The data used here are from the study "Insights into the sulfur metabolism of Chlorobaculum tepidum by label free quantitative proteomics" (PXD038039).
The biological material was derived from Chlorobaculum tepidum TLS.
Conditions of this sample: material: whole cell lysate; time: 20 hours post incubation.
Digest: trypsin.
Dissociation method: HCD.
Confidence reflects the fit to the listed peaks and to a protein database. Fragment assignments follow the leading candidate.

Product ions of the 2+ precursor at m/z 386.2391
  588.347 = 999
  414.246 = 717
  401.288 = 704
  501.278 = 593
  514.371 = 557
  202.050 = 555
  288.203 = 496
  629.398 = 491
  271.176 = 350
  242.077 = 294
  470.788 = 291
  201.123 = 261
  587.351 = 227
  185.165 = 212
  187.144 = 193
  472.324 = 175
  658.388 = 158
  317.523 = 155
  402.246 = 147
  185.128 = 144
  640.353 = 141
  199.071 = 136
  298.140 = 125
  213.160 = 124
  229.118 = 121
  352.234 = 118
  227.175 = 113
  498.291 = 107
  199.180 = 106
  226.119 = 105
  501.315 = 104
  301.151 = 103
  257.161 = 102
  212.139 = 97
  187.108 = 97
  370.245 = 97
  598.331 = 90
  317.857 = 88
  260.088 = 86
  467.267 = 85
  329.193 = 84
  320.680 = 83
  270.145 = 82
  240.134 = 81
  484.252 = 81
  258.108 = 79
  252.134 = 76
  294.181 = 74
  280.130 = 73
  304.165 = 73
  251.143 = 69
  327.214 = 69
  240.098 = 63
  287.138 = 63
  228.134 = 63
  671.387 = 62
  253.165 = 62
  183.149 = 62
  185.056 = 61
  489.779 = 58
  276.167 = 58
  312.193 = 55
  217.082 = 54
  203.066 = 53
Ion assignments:
y2 +IR 288.20
y3 +L 401.29
y4 +A 472.32
y5 +D 587.35
y5^2 294.18
y6 +A 658.39
b2 +LA 185.13
y2-NH3 271.18
int ADA 258.11
ID: LADALIR, 99%
Modified residues: none
Chemical formula: C34H62N10O10
Error: -1.8 ppm
Protein's organism: Chlorobaculum tepidum
Order not shown by the fragments: I6-R7